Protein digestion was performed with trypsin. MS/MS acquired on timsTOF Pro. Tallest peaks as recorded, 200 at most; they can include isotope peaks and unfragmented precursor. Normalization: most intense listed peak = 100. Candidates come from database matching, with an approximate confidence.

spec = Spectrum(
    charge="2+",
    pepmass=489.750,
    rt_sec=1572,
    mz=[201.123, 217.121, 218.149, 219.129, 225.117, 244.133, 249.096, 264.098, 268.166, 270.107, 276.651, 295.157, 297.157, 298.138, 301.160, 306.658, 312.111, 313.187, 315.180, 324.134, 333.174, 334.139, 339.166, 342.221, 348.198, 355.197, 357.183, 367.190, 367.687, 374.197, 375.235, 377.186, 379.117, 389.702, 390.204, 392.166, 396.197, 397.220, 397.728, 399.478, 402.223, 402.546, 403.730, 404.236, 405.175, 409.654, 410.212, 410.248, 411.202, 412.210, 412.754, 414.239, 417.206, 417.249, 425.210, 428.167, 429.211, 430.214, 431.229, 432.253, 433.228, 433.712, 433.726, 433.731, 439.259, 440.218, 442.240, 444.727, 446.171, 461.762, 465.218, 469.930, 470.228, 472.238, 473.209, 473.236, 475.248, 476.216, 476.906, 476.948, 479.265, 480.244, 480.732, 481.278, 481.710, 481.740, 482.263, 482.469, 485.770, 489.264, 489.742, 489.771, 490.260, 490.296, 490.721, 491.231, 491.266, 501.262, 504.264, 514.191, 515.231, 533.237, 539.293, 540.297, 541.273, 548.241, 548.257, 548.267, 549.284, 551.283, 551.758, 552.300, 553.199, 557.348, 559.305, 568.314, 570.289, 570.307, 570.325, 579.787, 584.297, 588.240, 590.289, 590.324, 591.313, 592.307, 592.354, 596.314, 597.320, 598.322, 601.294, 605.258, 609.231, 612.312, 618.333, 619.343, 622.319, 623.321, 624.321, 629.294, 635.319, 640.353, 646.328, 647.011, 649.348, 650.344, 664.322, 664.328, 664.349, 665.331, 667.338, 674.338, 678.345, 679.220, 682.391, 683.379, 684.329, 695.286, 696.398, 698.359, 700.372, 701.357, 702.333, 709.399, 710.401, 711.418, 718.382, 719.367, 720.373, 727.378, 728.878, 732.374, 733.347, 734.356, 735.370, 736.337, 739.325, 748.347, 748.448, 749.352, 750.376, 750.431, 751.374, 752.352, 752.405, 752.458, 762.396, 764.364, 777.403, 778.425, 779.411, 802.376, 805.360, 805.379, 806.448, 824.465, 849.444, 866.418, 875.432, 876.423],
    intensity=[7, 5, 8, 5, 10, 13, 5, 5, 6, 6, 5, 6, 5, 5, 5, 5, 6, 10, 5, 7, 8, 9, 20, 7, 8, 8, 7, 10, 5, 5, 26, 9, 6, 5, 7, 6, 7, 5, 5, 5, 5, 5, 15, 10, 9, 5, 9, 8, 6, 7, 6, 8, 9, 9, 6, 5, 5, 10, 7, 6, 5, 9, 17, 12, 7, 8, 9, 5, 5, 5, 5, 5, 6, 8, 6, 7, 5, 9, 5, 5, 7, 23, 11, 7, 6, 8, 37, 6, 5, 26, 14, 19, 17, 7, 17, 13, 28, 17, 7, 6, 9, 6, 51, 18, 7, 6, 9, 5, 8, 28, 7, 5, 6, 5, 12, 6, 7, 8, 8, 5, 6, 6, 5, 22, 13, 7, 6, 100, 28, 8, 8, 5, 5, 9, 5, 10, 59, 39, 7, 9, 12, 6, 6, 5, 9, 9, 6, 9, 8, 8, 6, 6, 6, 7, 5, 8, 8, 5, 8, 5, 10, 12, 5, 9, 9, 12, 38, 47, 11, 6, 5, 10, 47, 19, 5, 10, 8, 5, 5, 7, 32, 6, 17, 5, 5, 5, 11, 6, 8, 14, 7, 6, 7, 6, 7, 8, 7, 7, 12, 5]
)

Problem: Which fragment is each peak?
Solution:
y2 +AK	218.149
y3 +N[Deamidated]	333.174
y4 +F	480.244
y5 +A	551.283
y6 +A	622.319
y7 +Q	750.376
y8 +V	849.444
y7-NH3	733.347
b3-H2O	339.166
b6-NH3	629.294
a2	201.123
y6 iso1	623.321
y6 iso2	624.321
y7-NH3 iso1	734.356
y7 iso1	751.374

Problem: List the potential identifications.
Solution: EVQAAFN[Deamidated]AK (secure, 98%)

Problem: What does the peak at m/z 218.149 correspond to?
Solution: mz=218.149; ion=y2; description=the last 2 residues (AK), charge 1+

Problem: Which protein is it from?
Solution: Putative beta-lactamase-inhibitor-like PepSY-like domain-containing protein (E1I98_17580, A0A4R4GDZ2), residues 40 to 48; the same sequence is also encoded elsewhere (other genes: 4).

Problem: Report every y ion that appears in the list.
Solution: y2, y3, y4, y5, y6, y7 and y8.